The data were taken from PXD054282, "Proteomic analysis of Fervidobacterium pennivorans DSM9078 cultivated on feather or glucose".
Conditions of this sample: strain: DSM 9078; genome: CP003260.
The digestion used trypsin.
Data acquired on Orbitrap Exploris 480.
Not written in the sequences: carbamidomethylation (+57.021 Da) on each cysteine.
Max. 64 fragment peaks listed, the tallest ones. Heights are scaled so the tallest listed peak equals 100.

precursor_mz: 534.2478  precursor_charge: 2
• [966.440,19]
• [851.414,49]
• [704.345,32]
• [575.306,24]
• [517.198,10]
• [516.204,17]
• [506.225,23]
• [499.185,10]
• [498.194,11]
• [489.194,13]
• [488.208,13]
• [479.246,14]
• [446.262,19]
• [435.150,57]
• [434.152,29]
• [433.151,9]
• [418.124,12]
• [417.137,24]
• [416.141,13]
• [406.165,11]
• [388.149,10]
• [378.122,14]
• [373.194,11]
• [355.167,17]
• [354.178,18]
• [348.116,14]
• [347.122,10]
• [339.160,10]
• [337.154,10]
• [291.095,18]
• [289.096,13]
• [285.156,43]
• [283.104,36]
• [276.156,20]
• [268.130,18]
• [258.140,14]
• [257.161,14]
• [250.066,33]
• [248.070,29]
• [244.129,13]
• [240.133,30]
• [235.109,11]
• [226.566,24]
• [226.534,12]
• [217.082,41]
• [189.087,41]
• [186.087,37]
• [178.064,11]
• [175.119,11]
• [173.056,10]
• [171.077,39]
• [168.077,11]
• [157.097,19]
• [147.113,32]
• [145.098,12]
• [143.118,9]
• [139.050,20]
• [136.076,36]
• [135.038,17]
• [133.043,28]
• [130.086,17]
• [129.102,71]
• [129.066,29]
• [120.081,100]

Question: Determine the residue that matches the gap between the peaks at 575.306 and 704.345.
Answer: The gap amounts to 129.039; the matching residue is glutamate (E) at residue mass 129.043.

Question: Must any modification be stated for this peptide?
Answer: None to report.

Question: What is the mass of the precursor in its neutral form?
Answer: 1066.481 Da, i.e. (m/z − 1.00728) × 2.

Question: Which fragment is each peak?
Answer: 147.113 [y(1)], 276.156 [y(2)], 446.262 [y(4)], 575.306 [y(5)], 704.345 [y(6)], 851.414 [y(7)], 966.440 [y(8)], 217.082 [b(2)], 129.102 [y(1)-H2O], 130.086 [y(1)-NH3], 189.087 [a(2)], 120.081 [imm F]

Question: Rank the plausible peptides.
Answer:
1. TDFEEGIEK: confident, 99%

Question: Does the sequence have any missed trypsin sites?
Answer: None were missed.

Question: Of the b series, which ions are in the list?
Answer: b2.

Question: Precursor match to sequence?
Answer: theoretical_mz=534.2482; error=-0.8 ppm.

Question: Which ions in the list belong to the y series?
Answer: y1, y2, y4, y5, y6, y7 and y8.